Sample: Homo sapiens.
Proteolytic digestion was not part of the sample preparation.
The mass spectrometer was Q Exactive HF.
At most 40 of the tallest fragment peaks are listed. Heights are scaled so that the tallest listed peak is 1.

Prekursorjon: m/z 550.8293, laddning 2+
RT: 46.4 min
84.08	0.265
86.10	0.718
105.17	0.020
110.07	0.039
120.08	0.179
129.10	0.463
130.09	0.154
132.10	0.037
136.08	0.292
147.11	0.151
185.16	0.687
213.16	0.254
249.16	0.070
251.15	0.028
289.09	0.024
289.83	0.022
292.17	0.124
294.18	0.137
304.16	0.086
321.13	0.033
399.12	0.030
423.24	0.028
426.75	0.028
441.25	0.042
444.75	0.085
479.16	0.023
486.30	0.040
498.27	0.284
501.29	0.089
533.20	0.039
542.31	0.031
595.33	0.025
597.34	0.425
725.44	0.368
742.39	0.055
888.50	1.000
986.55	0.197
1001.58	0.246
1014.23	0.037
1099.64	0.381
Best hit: VLYKVGFFK, 99%
Mods: none
Calculated monoisotopic mass: 1099.6430 Da
Error: +0.9 ppm
Matched intensity: 85%
Bonds covered: 8 of 8
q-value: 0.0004
Order taken from the database: none
Fragment ions: 84.08: K-NH3 immonium, 86.10: L/I immonium, 120.08: F immonium, 129.10: y1-H2O, 130.09: y1-NH3, 136.08: Y immonium, 147.11: y1, 185.16: a2, 213.16: b2, 292.17: YK internal, 294.18: y2, 304.16: VGF internal, 423.24: y3-H2O, 441.25: y3, 444.75: y7(2+), 486.30: b4-H2O, 498.27: y4, 501.29: y8(2+), 597.34: y5, 725.44: y6, 888.50: y7, 1001.58: y8